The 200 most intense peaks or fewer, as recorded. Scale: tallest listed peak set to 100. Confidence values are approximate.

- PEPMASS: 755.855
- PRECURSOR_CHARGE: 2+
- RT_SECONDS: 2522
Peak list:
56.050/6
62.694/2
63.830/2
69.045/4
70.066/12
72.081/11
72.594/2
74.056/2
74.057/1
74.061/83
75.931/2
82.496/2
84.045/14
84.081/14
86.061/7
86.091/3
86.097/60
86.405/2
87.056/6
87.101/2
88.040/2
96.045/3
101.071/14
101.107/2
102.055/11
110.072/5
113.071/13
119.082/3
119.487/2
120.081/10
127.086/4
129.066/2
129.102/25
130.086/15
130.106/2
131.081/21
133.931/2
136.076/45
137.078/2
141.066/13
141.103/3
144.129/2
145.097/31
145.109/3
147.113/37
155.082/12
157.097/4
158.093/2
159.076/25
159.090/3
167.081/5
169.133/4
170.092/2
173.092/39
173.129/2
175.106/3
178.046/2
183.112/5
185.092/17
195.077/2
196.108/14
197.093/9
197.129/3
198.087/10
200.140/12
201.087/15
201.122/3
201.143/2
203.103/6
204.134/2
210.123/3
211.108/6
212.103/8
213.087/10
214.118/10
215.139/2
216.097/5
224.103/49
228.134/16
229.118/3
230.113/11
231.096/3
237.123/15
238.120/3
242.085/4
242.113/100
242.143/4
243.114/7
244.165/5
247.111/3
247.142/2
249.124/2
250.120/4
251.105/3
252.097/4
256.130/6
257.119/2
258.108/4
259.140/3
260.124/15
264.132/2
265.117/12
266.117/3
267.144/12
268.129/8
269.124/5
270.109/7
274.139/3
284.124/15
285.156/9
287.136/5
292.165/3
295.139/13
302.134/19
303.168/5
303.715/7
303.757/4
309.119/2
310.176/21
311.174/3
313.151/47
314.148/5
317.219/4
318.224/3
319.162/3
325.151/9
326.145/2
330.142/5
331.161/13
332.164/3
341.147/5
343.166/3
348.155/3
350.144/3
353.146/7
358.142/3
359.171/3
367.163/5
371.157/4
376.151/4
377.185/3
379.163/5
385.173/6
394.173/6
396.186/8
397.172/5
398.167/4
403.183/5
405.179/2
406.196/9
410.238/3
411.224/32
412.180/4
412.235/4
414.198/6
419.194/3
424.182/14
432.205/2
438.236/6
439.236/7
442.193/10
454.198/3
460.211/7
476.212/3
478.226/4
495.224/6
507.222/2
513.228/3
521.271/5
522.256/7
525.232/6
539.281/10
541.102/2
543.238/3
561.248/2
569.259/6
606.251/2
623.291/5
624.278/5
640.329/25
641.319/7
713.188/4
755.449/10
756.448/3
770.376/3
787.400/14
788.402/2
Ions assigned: y1 +K (147.113), y2 +Y (310.176), y3 +T (411.224), y4 +Q (539.281), y5 +T (640.329), y6 +F (787.400), b2 +GT (159.076), b3 +T (260.124), b4 +A (331.161), b6 +ET (561.248), y1-H2O (129.102), y1-NH3 (130.086), y2-H2O (292.165), y4-H2O (521.271), y4-NH3 (522.256), y6-NH3 (770.376), b2-H2O (141.066), b3-H2O (242.113), b4-H2O (313.151), b5-H2O (442.193), b6-H2O (543.238), a2 (131.081), a4 (303.168), internal-TTA-H2O (256.130), internal-TTA (274.139), internal-TAE-H2O (284.124), internal-TAE (302.134), internal-FTQ-H2O (359.171), internal-FTQ (377.185), internal-TTAE (403.183), internal-FTQT (478.226), imm(T) (74.061), imm(E-H2O) (84.045), imm(K-NH3) (84.081), imm(Q) (101.071), imm(K) (101.107), imm(E) (102.055), imm(F) (120.081), imm(Y) (136.076), y1-H2O iso1 (130.106), imm(Y) iso1 (137.078), b3-H2O iso1 (243.114), b4 iso1 (332.164), y6 iso1 (788.402)
Proposed sequence: GTTAETYFTQTYK
Assignment confidence: 99%
PTMs: none
Matched intensity: 45%
Bonds covered: 10 of 12
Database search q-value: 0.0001
Neutral mass: 1509.695 Da
Residues the ladder does not order: G1-T2, E5-T6

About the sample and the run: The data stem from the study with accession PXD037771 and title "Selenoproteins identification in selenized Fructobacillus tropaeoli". Organism: Fructobacillus tropaeoli. Sample details: strain: CRL 2034; material: cell-free extract; medium: MRSf; time: 24 h growth; extract: size-exclusion chromatography selenium peak fraction, trypsin digest. Protease for the digest: trypsin. Instrument: Q Exactive HF, HCD.